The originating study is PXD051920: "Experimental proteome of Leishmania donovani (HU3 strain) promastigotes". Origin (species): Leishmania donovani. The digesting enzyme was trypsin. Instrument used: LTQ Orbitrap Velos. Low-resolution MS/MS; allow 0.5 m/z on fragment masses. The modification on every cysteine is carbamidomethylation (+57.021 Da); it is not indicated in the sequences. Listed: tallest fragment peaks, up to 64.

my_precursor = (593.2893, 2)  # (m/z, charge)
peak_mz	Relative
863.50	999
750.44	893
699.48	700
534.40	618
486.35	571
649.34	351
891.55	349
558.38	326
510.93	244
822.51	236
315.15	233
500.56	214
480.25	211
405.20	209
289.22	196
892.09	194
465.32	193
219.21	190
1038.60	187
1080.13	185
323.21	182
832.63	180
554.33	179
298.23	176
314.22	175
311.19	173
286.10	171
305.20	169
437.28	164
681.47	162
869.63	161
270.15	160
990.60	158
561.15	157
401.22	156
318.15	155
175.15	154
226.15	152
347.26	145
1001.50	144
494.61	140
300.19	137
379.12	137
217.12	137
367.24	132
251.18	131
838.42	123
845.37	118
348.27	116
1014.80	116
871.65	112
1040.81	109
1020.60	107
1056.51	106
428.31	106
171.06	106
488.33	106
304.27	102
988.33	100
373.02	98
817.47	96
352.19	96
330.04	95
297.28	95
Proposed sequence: NAHLTDEVMR
Chance of being right: 99%
Formula: C48H80N16O17S; Calculated monoisotopic mass: 1184.5608 Da; Mass error: +2.7 ppm; Matched intensity: 28%; Bond coverage: 6 of 9; Neutral mass: 1184.564 Da; Order not shown by the fragments: N1-H3, V8-M9
Explained peaks: y1 at 175.15, y2-NH3 at 289.22, b3-H2O at 305.20, b3 at 323.21, y3 at 405.20, y4 at 534.40, y5 at 649.34, y6 at 750.44, y7 at 863.50